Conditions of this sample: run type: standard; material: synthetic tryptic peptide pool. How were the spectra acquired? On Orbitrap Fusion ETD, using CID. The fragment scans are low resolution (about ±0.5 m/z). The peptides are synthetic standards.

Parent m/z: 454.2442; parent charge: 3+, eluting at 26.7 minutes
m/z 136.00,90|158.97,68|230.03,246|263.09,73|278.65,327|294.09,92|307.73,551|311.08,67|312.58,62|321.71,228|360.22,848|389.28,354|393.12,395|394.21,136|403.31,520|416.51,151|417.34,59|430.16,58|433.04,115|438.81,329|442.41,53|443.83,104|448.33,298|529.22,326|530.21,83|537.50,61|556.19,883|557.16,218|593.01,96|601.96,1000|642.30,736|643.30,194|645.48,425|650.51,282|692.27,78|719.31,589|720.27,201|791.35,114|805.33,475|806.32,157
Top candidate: ASEKIIYVYM[+15.9949]K (99%)
Mods: oxidation on M10 | Formula: C63H101N13O18S | Mass error: -0.0 ppm | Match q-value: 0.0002 | Order taken from the database: K4-I5, V8-Y9, M10-K11
Annotated peaks:
m/z 136.00,90 (imm Y)|158.97,68 (b2)|230.03,246 (?)|263.09,73 (?)|278.65,327 (y4^2+)|294.09,92 (y2)|307.73,551 (?)|311.08,67 (?)|312.58,62 (b6-H2O^2+)|321.71,228 (b6^2+)|360.22,848 (y5^2+)|389.28,354 (?)|393.12,395 (?)|394.21,136 (?)|403.31,520 (b7^2+)|416.51,151 (y6^2+)|417.34,59 (?)|430.16,58 (?)|433.04,115 (?)|438.81,329 (?)|442.41,53 (?)|443.83,104 (b8-H2O^2+)|448.33,298 (p-H2O^3+)|529.22,326 (b5)|530.21,83 (b5 isotope)|537.50,61 (y8^2+)|556.19,883 (y4)|557.16,218 (y4 isotope)|593.01,96 (?)|601.96,1000 (y9^2+)|642.30,736 (b6)|643.30,194 (b6 isotope)|645.48,425 (y10^2+)|650.51,282 (?)|692.27,78 (?)|719.31,589 (y5)|720.27,201 (y5 isotope)|791.35,114 (?)|805.33,475 (b7)|806.32,157 (b7 isotope)